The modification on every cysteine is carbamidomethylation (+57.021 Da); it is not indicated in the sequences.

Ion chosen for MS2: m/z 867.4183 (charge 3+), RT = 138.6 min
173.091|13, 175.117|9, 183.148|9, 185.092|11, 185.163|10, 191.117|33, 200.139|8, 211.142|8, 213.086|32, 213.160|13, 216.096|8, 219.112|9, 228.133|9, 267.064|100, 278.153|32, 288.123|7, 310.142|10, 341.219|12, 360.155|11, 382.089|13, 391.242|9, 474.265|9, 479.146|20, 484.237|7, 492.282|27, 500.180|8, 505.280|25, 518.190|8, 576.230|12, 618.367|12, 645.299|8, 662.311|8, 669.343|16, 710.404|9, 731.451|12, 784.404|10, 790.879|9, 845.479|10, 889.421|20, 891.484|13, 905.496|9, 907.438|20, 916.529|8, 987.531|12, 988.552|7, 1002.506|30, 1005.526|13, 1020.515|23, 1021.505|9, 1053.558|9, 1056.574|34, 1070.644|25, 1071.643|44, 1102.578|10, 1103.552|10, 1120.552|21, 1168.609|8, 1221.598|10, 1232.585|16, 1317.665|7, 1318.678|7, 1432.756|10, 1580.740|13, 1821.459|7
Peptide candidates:
1. AFSYLSHTIPDFTDNCLINIMK [0.99]
Formula: C117H178N28O35S2
Calculated monoisotopic mass: 2599.2451 Da
Intensity explained: 36%
Bonds covered: 13 of 21
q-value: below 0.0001
From protein: Beta,beta-carotene 15,15'-dioxygenase (BCO1, Q9HAY6)
Residues: 109-130
Taxon: Homo sapiens
Neutral mass: 2599.233 Da
Peaks accounted for:
a2: 191.117
b2: 219.112
y2: 278.153
int. LIN: 341.219
int. PDF: 360.155
y3: 391.242
y4: 505.280
int. PDFTD: 576.230
y5: 618.367
y6: 731.451
y13^2+: 790.879
b8-H2O: 889.421
y7: 891.484
b8: 907.438
b9-H2O: 1002.506
y8: 1005.526
b9: 1020.515
y9: 1120.552
y10: 1221.598
b11: 1232.585
y13: 1580.740

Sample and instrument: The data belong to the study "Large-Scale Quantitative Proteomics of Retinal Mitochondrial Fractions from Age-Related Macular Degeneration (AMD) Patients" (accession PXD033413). This sample is of Homo sapiens origin. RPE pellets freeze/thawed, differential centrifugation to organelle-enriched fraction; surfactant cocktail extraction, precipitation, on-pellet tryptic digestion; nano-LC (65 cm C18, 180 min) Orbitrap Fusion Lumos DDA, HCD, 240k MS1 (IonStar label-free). Conditions of this sample: material: retinal pigment epithelium, organelle-enriched fraction; clinical group: early AMD (Minnesota Grading System stage 2). The enzyme used for digestion was trypsin. Spectrometer: Orbitrap Fusion Lumos.